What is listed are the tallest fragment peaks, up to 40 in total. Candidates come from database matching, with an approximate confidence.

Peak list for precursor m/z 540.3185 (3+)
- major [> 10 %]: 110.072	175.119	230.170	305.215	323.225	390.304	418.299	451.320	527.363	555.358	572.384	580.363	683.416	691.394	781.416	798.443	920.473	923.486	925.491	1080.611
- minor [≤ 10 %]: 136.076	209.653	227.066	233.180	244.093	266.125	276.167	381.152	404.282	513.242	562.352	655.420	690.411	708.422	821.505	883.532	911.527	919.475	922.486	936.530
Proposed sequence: (tmtpro)-LHQDLQEK(tmtpro)
Probability: 99%
Modified residues: a TMTpro tag on the N-terminus and a TMTpro tag on K8
Precursor error: +0.1 ppm
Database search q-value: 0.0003
Organism: Python bivittatus
Explained peaks:
451.320,y1
580.363,y2
708.422,y3
821.505,y4
936.530,y5
418.299,b1
555.358,b2
683.416,b3
798.443,b4
911.527,b5
562.352,y2-H2O
690.411,y3-H2O
691.394,y3-NH3
781.416,b4-NH3
390.304,a1
527.363,a2
655.420,a3
883.532,a5
244.093,int(QD)
266.125,int(HQ)
381.152,int(HQD)
110.072,imm. H
305.215,intact tag

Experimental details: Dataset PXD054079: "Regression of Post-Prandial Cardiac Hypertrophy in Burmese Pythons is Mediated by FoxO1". Species sampled: Python bivittatus. Sample conditions: material: heart ventricle tissue; mixed: pooled feeding timepoints (TMT multiplex). Peptides were generated by digestion with trypsin. The spectra were recorded on Q Exactive HF-X. Fragments with a clear isotope pattern were recalculated as singly charged ions.